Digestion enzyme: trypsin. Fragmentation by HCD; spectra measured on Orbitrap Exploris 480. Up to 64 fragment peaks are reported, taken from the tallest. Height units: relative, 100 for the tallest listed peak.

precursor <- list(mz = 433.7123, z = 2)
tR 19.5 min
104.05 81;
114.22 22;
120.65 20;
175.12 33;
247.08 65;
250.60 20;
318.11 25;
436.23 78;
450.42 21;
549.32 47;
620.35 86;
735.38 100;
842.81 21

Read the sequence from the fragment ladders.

The precursor at m/z 433.7123 with charge 2+ has a neutral mass of 865.410 Da.

y ladder, starting at 19.018 for water plus a proton, read from the C-terminus:
y1 175.12: +156.10 = R
y3 436.23: +261.11 = tentatively F + N, order unknown
y4 549.32: +113.09 = L/I
y5 620.35: +71.03 = A
y6 735.38: +115.03 = maybe D
Last y -> MH+ (whole peptide): 131.04 = M

b ladder, starting at 1.007 for a proton, read from the N-terminus:
b2 247.08: +246.07 = tentatively D + M, order unknown
b3 318.11: +71.03 = A

So far the sequence reads M[115.03 Da]AL[261.11 Da]R, with masses in place of the unread parts. Mass does not tell L from I, so L stands for either.

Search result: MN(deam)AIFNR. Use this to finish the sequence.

Gap 115.03 -> N(deam) (115.027)
Gap 261.11 -> FN (261.111)
Its calculated mass is 865.412 Da, and the precursor gives 865.410.

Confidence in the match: 0.99
Explained peaks:
104.05 → imm M
175.12 → y_1
247.08 → b_2
318.11 → b_3
436.23 → y_3
549.32 → y_4
620.35 → y_5
735.38 → y_6